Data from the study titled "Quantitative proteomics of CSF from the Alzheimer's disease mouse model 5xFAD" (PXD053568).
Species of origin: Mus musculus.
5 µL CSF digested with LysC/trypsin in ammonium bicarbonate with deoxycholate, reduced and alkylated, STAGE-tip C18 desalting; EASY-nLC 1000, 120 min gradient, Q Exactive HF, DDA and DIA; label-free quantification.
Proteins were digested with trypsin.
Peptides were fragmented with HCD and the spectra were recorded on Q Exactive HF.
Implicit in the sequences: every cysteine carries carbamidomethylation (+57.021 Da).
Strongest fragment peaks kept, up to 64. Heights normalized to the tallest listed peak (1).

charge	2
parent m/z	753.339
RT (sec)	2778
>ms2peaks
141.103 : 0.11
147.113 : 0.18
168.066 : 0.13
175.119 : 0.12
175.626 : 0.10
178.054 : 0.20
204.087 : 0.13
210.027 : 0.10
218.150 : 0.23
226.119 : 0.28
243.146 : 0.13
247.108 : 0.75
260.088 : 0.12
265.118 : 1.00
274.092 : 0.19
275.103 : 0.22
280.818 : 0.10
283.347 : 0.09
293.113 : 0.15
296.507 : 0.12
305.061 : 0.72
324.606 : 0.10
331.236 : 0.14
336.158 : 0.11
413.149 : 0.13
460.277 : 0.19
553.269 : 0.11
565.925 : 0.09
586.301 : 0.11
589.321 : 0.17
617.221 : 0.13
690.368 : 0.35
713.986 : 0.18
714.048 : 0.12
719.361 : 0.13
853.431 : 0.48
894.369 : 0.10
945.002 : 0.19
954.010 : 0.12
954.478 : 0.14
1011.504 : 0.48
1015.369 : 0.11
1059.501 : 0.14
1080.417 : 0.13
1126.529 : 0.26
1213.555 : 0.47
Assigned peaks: y1+ +K = 147.113; y2+ +A = 218.150; y3+ +I = 331.236; y4+ +E = 460.277; y5+ +E = 589.321; y6+ +T = 690.368; y7+ +Y = 853.431; y8+ +T = 954.478; y9+ +G = 1011.504; y10+ +D = 1126.529; y11+ +S = 1213.555; b2+ +EY = 293.113; b2-H2O+ = 275.103; a2+ = 265.118; int SDG = 260.088
Candidate sequences:
1. EYSDGTYTEEIAK | 0.99
Modified residues: none; Share of listed intensity explained: 46%; Cleavages seen: 11 of 12; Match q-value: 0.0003; Protein match: Hephaestin (Heph, Q9Z0Z4); Protein positions: 80-92; Species: Mus musculus; Observed mass: 1504.663 Da